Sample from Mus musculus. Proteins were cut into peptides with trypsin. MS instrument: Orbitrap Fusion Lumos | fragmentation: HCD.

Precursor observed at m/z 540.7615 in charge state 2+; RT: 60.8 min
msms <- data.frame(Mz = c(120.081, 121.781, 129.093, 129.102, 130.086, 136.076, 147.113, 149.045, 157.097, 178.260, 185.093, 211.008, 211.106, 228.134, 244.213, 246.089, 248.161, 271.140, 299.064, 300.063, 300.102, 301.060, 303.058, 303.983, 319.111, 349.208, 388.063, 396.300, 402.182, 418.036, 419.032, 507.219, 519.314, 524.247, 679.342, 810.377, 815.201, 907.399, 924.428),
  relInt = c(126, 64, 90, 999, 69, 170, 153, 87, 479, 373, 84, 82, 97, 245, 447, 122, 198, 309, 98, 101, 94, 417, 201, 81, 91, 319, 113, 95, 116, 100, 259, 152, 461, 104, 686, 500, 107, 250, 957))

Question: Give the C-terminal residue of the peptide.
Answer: The residue is lysine (K).

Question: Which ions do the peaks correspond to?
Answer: 129.102 [a1]; 130.086 [y1-17]; 147.113 [y1]; 157.097 [b1]; 246.089 [internal-NM]; 248.161 [y2]; 271.140 [b2]; 349.208 [y3]; 402.182 [b3]; 519.314 [y5]; 679.342 [y6]; 810.377 [y7]; 907.399 [y8-17]; 924.428 [y8]

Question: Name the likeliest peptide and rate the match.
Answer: [Carbamyl]-INMC[Carbamidomethyl]GLTTK 90%

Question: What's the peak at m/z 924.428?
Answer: m/z 924.428 is due to y8, that is, the last 8 residues (NMCGLTTK), charge 1+.

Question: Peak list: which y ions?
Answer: y1, y2, y3, y5, y6, y7 and y8.

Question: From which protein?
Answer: Aspartate aminotransferase, cytoplasmic (Got1, P05201), residues 388 to 396.

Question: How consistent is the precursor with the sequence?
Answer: Since the calculated m/z is 540.7625, the error works out to -1.8 ppm.